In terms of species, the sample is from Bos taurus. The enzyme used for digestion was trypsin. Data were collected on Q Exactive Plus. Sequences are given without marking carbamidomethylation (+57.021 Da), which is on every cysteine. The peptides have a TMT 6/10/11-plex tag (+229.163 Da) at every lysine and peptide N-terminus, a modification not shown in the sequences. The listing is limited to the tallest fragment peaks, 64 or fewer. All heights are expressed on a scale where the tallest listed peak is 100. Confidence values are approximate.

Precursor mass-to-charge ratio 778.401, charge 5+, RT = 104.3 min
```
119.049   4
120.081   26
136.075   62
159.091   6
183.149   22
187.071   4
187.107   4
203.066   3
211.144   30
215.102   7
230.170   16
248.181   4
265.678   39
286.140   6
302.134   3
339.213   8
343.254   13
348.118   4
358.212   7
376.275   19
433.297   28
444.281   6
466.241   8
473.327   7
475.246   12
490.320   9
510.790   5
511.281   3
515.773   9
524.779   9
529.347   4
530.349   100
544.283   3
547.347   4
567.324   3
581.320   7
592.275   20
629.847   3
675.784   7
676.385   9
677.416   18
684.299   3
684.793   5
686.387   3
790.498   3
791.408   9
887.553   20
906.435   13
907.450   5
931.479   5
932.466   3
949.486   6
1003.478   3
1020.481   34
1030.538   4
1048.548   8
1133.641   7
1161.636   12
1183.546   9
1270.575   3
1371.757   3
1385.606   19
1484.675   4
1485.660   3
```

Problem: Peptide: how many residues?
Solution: 34 residues.

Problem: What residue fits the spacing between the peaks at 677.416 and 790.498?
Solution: The gap is 113.082, which matches leucine or isoleucine (L/I), residue mass 113.084.

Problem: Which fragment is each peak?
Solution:
mz,ion
120.081,imm F
136.075,imm Y
183.149,int. LP-CO
187.071,int. GE
187.107,int. SV
203.066,int. SD
211.144,int. LP
215.102,int. DV
230.170,tag ion
265.678,y3^2
286.140,int. VDA
302.134,int. SDV
339.213,y4^2
343.254,b1
358.212,int. PLF
376.275,y1
433.297,y2
444.281,y6^2
490.320,b2
530.349,y3
547.347,b3
676.385,b4
677.416,y4
790.498,y5
791.408,b5
887.553,y6
906.435,b6
1020.481,b7
1183.546,b8
1270.575,b9
1385.606,b10
1484.675,b11

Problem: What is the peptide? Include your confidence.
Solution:
#1 IFGEDDNYSDVVDAAPPTRPGAGAGSVLPLFPGK: 90%